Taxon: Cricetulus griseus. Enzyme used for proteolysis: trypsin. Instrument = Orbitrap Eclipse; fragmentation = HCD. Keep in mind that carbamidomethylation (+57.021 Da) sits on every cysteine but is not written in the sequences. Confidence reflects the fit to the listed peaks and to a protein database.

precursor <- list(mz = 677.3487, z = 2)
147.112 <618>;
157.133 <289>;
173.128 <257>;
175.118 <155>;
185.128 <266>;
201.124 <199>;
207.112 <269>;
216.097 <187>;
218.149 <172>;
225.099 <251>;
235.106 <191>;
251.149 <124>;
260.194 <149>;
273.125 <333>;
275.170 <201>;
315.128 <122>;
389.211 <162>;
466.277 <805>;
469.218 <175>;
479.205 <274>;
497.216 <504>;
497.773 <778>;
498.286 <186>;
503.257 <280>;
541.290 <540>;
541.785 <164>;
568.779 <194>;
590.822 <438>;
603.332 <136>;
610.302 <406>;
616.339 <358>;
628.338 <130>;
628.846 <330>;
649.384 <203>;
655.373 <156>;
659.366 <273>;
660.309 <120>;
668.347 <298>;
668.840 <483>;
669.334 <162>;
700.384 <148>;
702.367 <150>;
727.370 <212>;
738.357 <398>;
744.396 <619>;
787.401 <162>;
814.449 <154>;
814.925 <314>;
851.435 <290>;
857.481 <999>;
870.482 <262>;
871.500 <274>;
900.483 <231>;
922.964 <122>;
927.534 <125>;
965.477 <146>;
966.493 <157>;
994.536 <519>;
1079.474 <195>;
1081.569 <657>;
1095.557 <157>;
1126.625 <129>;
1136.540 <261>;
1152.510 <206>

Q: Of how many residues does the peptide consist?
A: Its length is 12 residues.

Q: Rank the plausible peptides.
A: (ac)-MVSHLQLNNGAK (99%)

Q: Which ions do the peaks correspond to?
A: y1+ = 147.112, y2-NH3+ = 201.124, y2+ = 218.149, int SH = 225.099, int HL = 251.149, b2+ = 273.125, y3+ = 275.170, y4+ = 389.211, a4+ = 469.218, b4-H2O+ = 479.205, b4+ = 497.216, y9++ = 497.773, y5+ = 503.257, y10++ = 541.290, b10++ = 568.779, y11++ = 590.822, b5+ = 610.302, y6+ = 616.339, precursor-H2O++ = 668.347, precursor-NH3++ = 668.840, y7-NH3+ = 727.370, b6+ = 738.357, y7+ = 744.396, b7+ = 851.435, y8+ = 857.481, b8+ = 965.477, y9+ = 994.536, y10+ = 1081.569, b10+ = 1136.540

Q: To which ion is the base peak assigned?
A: m/z 857.481 is identified as y8+, representing the last 8 residues (LQLNNGAK), charge 1+.

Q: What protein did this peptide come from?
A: aldose reductase (Akr1b1, G3HH30), residues 1 to 12.